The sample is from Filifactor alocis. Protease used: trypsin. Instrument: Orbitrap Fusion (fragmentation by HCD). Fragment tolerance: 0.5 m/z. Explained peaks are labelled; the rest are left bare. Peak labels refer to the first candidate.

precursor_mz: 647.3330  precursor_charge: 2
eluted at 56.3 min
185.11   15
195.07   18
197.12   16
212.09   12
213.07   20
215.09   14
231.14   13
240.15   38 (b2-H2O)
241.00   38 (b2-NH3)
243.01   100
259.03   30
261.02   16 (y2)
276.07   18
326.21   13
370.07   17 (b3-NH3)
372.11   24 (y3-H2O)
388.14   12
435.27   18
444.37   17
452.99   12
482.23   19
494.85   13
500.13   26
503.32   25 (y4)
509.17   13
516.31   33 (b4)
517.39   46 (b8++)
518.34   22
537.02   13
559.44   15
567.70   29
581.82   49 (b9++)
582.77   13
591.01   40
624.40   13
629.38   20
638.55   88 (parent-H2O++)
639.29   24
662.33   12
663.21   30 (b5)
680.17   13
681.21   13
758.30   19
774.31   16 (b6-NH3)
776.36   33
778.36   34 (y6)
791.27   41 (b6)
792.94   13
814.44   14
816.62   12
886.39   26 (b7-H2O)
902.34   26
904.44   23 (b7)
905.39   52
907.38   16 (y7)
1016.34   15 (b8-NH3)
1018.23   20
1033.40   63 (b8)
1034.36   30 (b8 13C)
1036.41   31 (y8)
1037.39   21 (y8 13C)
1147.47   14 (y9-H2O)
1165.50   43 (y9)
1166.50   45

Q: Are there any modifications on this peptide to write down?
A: Modifications to report: none.

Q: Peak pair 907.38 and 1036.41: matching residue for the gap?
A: The distance between the peaks is 129.03, which fits the residue mass of glutamate (E), 129.04.

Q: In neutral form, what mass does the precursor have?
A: 1292.651 Da; that is (m/z − 1.00728) times 2.

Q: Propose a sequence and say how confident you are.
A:
1. KEEEFKLEEI - very high, 99%

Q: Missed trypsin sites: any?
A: missed=2; after K1 and K6.